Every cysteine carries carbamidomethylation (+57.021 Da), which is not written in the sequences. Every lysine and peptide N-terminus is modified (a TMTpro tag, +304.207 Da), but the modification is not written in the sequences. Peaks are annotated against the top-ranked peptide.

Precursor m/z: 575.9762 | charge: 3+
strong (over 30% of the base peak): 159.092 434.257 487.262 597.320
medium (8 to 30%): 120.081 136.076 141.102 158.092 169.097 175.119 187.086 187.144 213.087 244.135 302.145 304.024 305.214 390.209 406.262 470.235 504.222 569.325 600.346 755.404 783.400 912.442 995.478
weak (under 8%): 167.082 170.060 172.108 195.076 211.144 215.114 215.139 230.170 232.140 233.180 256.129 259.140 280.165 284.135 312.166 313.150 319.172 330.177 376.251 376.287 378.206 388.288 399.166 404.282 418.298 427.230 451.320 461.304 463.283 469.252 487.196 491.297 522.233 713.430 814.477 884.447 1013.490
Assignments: 175.119 -> y1 +R; 232.140 -> y2 +G; 319.172 -> y3 +S; 390.209 -> y4 +A; 487.262 -> y5 +P; 244.135 -> y5^2; 600.346 -> y6 +L; 713.430 -> y7 +L; 814.477 -> y8 +T; 434.257 -> b1 +E; 597.320 -> b2 +Y; 783.400 -> b3 +W; 912.442 -> b4 +E; 1013.490 -> b5 +T; 158.092 -> y1-NH3; 215.114 -> y2-NH3; 302.145 -> y3-NH3; 469.252 -> y5-H2O; 470.235 -> y5-NH3; 995.478 -> b5-H2O; 406.262 -> a1; 569.325 -> a2; 755.404 -> a3; 884.447 -> a4; 141.102 -> internal PA-CO; 169.097 -> internal PA; 187.144 -> internal TL-CO; 211.144 -> internal LP; 215.139 -> internal TL; 256.129 -> internal PAS; 313.150 -> internal PASG; 136.076 -> imm Y; 159.092 -> imm W; 305.214 -> cleaved tag
What it could be:
#1 EYWETLLPASGR, 99%
Theoretical neutral mass: 1724.9058 Da | Mass error: +0.5 ppm | Intensity explained: 76% | Bonds covered: 11 of 11 | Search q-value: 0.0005 | From protein: S-methylmethionine--homocysteine S-methyltransferase BHMT2 (Bhmt2, Q68FT5) | Location: 341-352 | Observed mass: 1724.907 Da | Stretches of unproven order: none

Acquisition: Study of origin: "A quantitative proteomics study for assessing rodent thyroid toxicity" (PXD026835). The analysed material came from Rattus norvegicus. Conditions of this sample: strain: Wistar (RjHan:WI), male; material: liver; fraction: 2. Protein digestion was performed with trypsin. Spectra were acquired by HCD fragmentation; the instrument was Q Exactive HF.